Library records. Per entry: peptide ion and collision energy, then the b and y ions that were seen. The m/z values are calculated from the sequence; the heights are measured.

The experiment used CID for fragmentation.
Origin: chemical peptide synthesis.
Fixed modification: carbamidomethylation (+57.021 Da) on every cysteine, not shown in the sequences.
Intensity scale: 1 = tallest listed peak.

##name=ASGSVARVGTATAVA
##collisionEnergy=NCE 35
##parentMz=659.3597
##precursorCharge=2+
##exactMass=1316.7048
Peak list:
• (1129.5961 0.181) (b_13)
• (1058.5588 0.138) (b_12)
• (1015.5895 0.021) (y_11)
• (957.5112 0.234) (b_11)
• (916.5211 0.096) (y_10)
• (886.4741 0.074) (b_10)
• (845.4839 0.064) (y_9)
• (785.4265 0.085) (b_9)
• (728.4050 0.181) (b_8)
• (689.3828 0.043) (y_8)
• (629.3365 0.128) (b_7)
• (623.8411 0.043) (y_14++)
• (614.8359 1.000) (b_14++)
• (590.3144 0.064) (y_7)
• (580.3251 0.032) (y_13++)
• (565.3016 0.830) (b_13++)
• (551.8144 0.053) (y_12++)
• (533.2930 0.064) (y_6)
• (529.7831 0.117) (b_12++)
• (479.2592 0.021) (b_11++)
• (473.2354 0.021) (b_6)
• (432.2453 0.021) (y_5)
• (402.1983 0.032) (b_5)
• (361.2082 0.064) (y_4)
• (315.1719 0.011) (b_7++)
• (260.1605 0.021) (y_3)
• (189.1234 0.011) (y_2)

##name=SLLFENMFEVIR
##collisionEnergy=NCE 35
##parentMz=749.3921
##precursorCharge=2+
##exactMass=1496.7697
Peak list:
• (1323.6653 0.240) (b_11)
• (1297.6609 0.150) (y_10)
• (1210.5813 0.170) (b_10)
• (1184.5769 0.760) (y_9)
• (1111.5128 0.140) (b_9)
• (1037.5084 0.780) (y_8)
• (982.4703 0.120) (b_8)
• (908.4658 0.650) (y_7)
• (835.4019 0.160) (b_7)
• (794.4229 0.240) (y_6)
• (705.8762 0.070) (y_11++)
• (704.3614 0.070) (b_6)
• (663.3824 0.590) (y_5)
• (649.3341 1.000) (y_10++)
• (592.7921 0.120) (y_9++)
• (590.3184 0.120) (b_5)
• (519.2579 0.010) (y_8++)
• (516.3140 0.440) (y_4)
• (461.2758 0.110) (b_4)
• (387.2714 0.240) (y_3)
• (314.2074 0.200) (b_3)
• (288.2030 0.190) (y_2)

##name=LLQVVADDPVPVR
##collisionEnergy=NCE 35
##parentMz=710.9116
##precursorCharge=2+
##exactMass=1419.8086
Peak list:
• (1194.6477 0.030) (y_11)
• (1147.6357 0.190) (b_11)
• (1066.5891 0.160) (y_10)
• (967.5208 0.280) (y_9)
• (951.5146 0.710) (b_9)
• (682.3882 0.020) (y_6)
• (654.3695 0.020) (y_12++)
• (624.4079 0.010) (b_6)
• (597.8275 0.210) (y_11++)
• (470.3085 1.000) (y_4)
• (454.3024 0.060) (b_4)
• (371.2401 0.020) (y_3)
• (355.2340 0.100) (b_3)
• (274.1874 0.110) (y_2)
• (227.1754 0.010) (b_2)

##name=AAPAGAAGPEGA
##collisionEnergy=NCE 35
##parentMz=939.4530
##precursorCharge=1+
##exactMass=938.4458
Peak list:
• (868.4159 0.020) (y_11)
• (850.4053 0.140) (b_11)
• (797.3788 1.000) (y_10)
• (793.3839 0.150) (b_10)
• (629.2889 0.090) (y_8)
• (572.2675 0.020) (y_7)
• (567.2885 0.140) (b_8)
• (510.2671 0.100) (b_7)
• (501.2303 0.100) (y_6)
• (439.2299 0.030) (b_6)
• (430.1932 0.070) (y_5)
• (373.1718 0.030) (y_4)
• (368.1928 0.020) (b_5)

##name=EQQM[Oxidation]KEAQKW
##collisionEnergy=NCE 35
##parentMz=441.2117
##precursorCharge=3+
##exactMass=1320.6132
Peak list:
• (661.3304 0.108) (y_5)
• (559.2690 0.054) (b_9++)
• (533.2025 0.487) (b_4)
• (532.2878 1.000) (y_4)
• (468.7340 0.729) (y_7++)
• (461.2507 0.406) (y_3)
• (431.1922 0.054) (b_7++)
• (395.2163 0.648) (y_6++)
• (333.1921 0.108) (y_2)
• (266.6476 0.054) (y_4++)
• (258.1085 0.054) (b_2)
• (205.0972 0.108) (y_1)

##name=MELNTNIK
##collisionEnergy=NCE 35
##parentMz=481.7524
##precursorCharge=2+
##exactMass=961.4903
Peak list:
• (831.4570 0.230) (y_7)
• (816.3920 0.020) (b_7)
• (703.3079 0.230) (b_6)
• (702.4145 1.000) (y_6)
• (589.2650 0.220) (b_5)
• (475.2875 0.070) (y_4)
• (374.1744 0.110) (b_3)
• (261.0904 0.420) (b_2)
• (260.1969 0.020) (y_2)

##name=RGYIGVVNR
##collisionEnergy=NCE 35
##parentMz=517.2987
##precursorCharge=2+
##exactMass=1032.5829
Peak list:
• (877.4890 0.930) (y_8)
• (859.4785 0.780) (b_8)
• (820.4676 0.320) (y_7)
• (745.4355 0.800) (b_7)
• (657.4042 0.330) (y_6)
• (646.3671 1.000) (b_6)
• (547.2987 0.300) (b_5)
• (544.3202 0.480) (y_5)
• (490.2773 0.260) (b_4)
• (487.2987 0.270) (y_4)
• (439.2481 0.010) (y_8++)
• (430.2429 0.020) (b_8++)
• (410.7374 0.010) (y_7++)
• (388.2303 0.130) (y_3)
• (377.1932 0.090) (b_3)
• (373.2214 0.010) (b_7++)
• (329.2057 0.020) (y_6++)
• (323.6872 0.020) (b_6++)
• (289.1619 0.090) (y_2)
• (274.1530 0.030) (b_5++)
• (272.6637 0.380) (y_5++)
• (244.1530 0.030) (y_4++)
• (214.1299 0.090) (b_2)
• (175.1190 0.470) (y_1)

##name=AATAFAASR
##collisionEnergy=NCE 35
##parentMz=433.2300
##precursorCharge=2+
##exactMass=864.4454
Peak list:
• (723.3784 0.360) (y_7)
• (691.3409 0.050) (b_8)
• (622.3307 0.260) (y_6)
• (604.3090 0.150) (b_7)
• (551.2936 1.000) (y_5)
• (533.2719 0.240) (b_6)
• (462.2347 0.260) (b_5)
• (404.2252 0.510) (y_4)
• (397.7114 0.050) (y_8++)
• (362.1928 0.570) (y_7++)
• (333.1881 0.280) (y_3)
• (315.1663 0.210) (b_4)
• (311.6690 0.020) (y_6++)
• (276.1505 0.040) (y_5++)
• (262.1510 0.200) (y_2)
• (244.1292 0.120) (b_3)
• (175.1190 0.130) (y_1)
• (143.0815 0.070) (b_2)

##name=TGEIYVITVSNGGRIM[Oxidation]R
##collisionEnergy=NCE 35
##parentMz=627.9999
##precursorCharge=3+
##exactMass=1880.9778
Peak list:
• (890.9724 0.080) (y_16++)
• (877.4666 0.020) (b_8)
• (862.4616 0.230) (y_15++)
• (797.9403 0.230) (y_14++)
• (776.4189 0.030) (b_7)
• (741.3983 1.000) (y_13++)
• (663.3348 0.100) (b_6)
• (659.8666 0.340) (y_12++)
• (610.3324 0.250) (y_11++)
• (564.2664 0.050) (b_5)
• (553.7904 0.160) (y_10++)
• (503.2665 0.070) (y_9++)
• (453.7323 0.060) (y_8++)
• (410.2163 0.030) (y_7++)
• (401.2031 0.090) (b_4)
• (288.1190 0.120) (b_3)

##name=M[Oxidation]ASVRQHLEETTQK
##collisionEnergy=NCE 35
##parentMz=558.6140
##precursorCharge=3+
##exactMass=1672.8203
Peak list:
• (848.4360 0.240) (y_7)
• (826.3988 0.200) (b_7)
• (764.3646 0.480) (b_13++)
• (735.3519 0.560) (y_6)
• (728.3812 1.000) (y_12++)
• (700.3354 0.120) (b_12++)
• (689.3399 0.080) (b_6)
• (684.8651 0.240) (y_11++)
• (649.8115 0.080) (b_11++)
• (635.3309 0.160) (y_10++)
• (606.3093 0.200) (y_5)
• (599.2877 0.200) (b_10++)
• (534.7664 0.280) (b_9++)
• (493.2511 0.080) (y_8++)
• (477.2667 0.120) (y_4)
• (470.2451 0.440) (b_8++)
• (424.7216 0.080) (y_7++)
• (413.7031 0.520) (b_7++)
• (405.1802 0.040) (b_4)
• (368.1796 0.080) (y_6++)
• (219.0798 0.080) (b_2)